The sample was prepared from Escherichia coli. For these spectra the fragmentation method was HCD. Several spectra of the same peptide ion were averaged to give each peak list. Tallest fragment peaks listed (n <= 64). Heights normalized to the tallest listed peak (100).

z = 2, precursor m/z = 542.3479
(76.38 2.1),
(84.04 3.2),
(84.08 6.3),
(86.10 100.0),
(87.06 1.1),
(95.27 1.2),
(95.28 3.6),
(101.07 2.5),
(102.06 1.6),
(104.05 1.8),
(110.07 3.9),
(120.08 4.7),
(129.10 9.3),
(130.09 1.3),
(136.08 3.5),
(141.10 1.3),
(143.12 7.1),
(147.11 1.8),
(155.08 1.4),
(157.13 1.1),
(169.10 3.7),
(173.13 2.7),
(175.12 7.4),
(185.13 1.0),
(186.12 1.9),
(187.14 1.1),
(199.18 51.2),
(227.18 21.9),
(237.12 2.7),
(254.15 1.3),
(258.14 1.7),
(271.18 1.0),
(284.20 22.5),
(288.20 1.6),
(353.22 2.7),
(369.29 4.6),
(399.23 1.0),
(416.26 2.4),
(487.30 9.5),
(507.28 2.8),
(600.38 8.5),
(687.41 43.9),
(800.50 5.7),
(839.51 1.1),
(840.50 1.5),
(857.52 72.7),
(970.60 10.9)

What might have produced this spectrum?
ILGISLAQLR (firm)

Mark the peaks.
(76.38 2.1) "n/a",
(84.04 3.2) "imm(Q-NH3)",
(84.08 6.3) "n/a",
(86.10 100.0) "imm(L/I)",
(87.06 1.1) "n/a",
(95.27 1.2) "n/a",
(95.28 3.6) "n/a",
(101.07 2.5) "imm(Q)",
(102.06 1.6) "n/a",
(104.05 1.8) "n/a",
(110.07 3.9) "n/a",
(120.08 4.7) "n/a",
(129.10 9.3) "n/a",
(130.09 1.3) "n/a",
(136.08 3.5) "n/a",
(141.10 1.3) "n/a",
(143.12 7.1) "n/a",
(147.11 1.8) "n/a",
(155.08 1.4) "n/a",
(157.13 1.1) "int LA-CO",
(169.10 3.7) "n/a",
(173.13 2.7) "n/a",
(175.12 7.4) "y1",
(185.13 1.0) "int LA",
(186.12 1.9) "n/a",
(187.14 1.1) "n/a",
(199.18 51.2) "a2",
(227.18 21.9) "b2",
(237.12 2.7) "n/a",
(254.15 1.3) "n/a",
(258.14 1.7) "int GIS",
(271.18 1.0) "y2-NH3",
(284.20 22.5) "b3",
(288.20 1.6) "y2",
(353.22 2.7) "n/a",
(369.29 4.6) "n/a",
(399.23 1.0) "y3-NH3",
(416.26 2.4) "y3",
(487.30 9.5) "y4",
(507.28 2.8) "n/a",
(600.38 8.5) "y5",
(687.41 43.9) "y6",
(800.50 5.7) "y7",
(839.51 1.1) "y8-H2O",
(840.50 1.5) "y8-NH3",
(857.52 72.7) "y8",
(970.60 10.9) "y9"

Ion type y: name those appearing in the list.
y1, y2, y3, y4, y5, y6, y7, y8 and y9.

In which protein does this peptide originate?
Uncharacterized transcriptional regulator YjhU (yjhU, P39356), residues 272 to 281.

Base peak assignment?
The signal at m/z 86.10 is annotated imm(L/I): the immonium ion of leucine or isoleucine.

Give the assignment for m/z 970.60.
The peak at m/z 970.60 comes from y9, that is, the last 9 residues (LGISLAQLR), charge 1+.